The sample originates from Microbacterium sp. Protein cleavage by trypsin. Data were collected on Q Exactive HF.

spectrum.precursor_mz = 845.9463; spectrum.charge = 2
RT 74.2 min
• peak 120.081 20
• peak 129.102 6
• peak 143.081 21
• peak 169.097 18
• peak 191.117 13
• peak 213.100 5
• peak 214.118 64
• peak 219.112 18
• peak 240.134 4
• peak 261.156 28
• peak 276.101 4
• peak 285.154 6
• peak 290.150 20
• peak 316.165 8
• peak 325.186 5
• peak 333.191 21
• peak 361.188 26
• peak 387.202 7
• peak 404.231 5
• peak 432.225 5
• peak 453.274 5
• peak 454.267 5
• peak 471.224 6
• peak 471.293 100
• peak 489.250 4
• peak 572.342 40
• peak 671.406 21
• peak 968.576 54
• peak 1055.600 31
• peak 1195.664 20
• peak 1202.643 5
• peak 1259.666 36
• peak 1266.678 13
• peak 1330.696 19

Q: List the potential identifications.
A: AAAFAGM[+15.9949]SPSIVTPLNK
Confidence: high

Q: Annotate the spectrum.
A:
* 120.081 = F immonium
* 129.102 = y1-18
* 143.081 = b2
* 191.117 = internal AF-28
* 214.118 = b3
* 219.112 = internal AF
* 261.156 = y2
* 276.101 = internal AGM[+15.9949]
* 290.150 = internal AAF
* 325.186 = internal PLN
* 333.191 = a4
* 361.188 = b4
* 404.231 = a5
* 432.225 = b5
* 454.267 = y4-17
* 471.293 = y4
* 489.250 = b6
* 572.342 = y5
* 671.406 = y6
* 968.576 = y9
* 1055.600 = y10
* 1195.664 = y12-64
* 1202.643 = y11
* 1259.666 = y12
* 1330.696 = y13

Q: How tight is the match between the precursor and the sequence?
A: We calculate m/z 845.9453, so the error is +1.2 ppm.

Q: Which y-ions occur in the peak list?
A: y2, y4, y5, y6, y9, y10, y11, y12 and y13.